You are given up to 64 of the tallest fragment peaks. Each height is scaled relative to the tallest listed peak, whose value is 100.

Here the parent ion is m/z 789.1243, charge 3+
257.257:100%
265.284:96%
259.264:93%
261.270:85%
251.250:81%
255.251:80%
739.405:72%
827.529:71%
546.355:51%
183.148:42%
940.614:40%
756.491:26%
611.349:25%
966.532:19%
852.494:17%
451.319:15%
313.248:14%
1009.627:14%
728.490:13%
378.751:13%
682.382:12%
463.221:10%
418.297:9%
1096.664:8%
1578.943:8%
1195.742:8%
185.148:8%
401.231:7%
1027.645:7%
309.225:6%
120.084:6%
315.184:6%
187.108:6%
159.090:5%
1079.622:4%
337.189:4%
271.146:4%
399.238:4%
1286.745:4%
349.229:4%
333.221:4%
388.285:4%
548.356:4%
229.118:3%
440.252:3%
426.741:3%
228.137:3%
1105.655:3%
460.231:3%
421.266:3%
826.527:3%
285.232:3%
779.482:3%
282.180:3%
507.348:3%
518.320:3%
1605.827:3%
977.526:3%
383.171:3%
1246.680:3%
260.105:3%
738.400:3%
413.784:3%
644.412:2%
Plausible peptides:
- [+304.2071]-LQPIALSC[+57.0215]VLNIGAC[+57.0215]K[+304.2071], probability 0.99
Modified residues: a TMTpro tag on the N-terminus, carbamidomethylation on C8, carbamidomethylation on C15 and a TMTpro tag on K16 | Molecular formula: C92[13C]14H183N23[15N]4O28S2 | Monoisotopic mass: 2364.3518 Da | Error: -0.3 ppm | Matched intensity: 33% | Bonds covered: 13 of 15 | Residues whose order the peaks leave open: P3-I4, C8-V9
Peaks accounted for: {"282.180": "PIA internal", "418.297": "b1", "451.319": "y1", "546.355": "b2", "611.349": "y2", "682.382": "y3", "739.405": "y4", "756.491": "b4", "827.529": "b5", "852.494": "y5", "940.614": "b6", "966.532": "y6", "1009.627": "b7-18", "1027.645": "b7", "1079.622": "y7", "1286.745": "b9"}

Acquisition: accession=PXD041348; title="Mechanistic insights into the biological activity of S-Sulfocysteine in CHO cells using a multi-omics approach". Organism: Cricetulus griseus. Sample conditions: run type: fraction series; strain: CHO-K1 GS; material: cells; extract: tryptic peptides, high pH reversed-phase fraction; fraction: fraction 4. Protein cleavage by trypsin. For these measurements the instrument was timsTOF Pro.